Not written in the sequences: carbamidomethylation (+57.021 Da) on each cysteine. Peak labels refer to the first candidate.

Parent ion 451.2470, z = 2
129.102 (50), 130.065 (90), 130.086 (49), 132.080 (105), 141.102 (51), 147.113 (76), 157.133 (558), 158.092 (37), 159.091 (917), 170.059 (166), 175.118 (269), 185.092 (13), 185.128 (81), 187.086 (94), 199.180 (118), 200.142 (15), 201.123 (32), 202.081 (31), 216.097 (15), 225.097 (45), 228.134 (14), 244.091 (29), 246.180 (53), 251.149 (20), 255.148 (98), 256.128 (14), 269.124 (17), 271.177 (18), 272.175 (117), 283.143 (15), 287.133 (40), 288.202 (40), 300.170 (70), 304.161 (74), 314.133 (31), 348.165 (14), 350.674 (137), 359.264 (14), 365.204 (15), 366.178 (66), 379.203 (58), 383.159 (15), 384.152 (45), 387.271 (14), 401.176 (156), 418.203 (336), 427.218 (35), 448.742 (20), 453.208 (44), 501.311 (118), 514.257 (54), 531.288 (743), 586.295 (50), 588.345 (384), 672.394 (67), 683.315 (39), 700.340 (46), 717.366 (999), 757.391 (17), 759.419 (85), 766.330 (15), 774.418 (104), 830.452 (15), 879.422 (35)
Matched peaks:
y1 +R	175.12
y2 +E	304.16
y3 +N	418.20
y4 +L	531.29
y5 +W	717.37
y6 +L	830.45
b2 +AL	185.13
y1-NH3	158.09
y2-NH3	287.13
y3-NH3	401.18
y4-NH3	514.26
y5-NH3	700.34
y5-NH3 2+	350.67
a2	157.13
NE-CO internal	216.10
LN internal	228.13
NE internal	244.09
LW-CO internal	272.18
LW internal	300.17
imm W	159.09
Peptide: ALWLNER
Probability correct: 99%
Modifications: none; Chemical formula: C41H64N12O11; Monoisotopic mass: 900.4818 Da; Error: -2.6 ppm; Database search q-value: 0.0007; Species: Homo sapiens; Measured neutral mass: 900.479 Da

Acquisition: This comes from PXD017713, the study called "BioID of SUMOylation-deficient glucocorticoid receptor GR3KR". The origin of the sample is Homo sapiens. Conditions of this sample: strain: Flp-In 293 T-REx; material: cells; genotype: BirA*-GR3KR SUMOylation-deficient glucocorticoid receptor (K277,293,703R), tetracycline-inducible; treatment: dexamethasone; time: 6 h; extract: Strep-Tactin biotin pull-down. The enzyme used for digestion was trypsin. Fragmentation: HCD; instrument: LTQ Orbitrap Elite.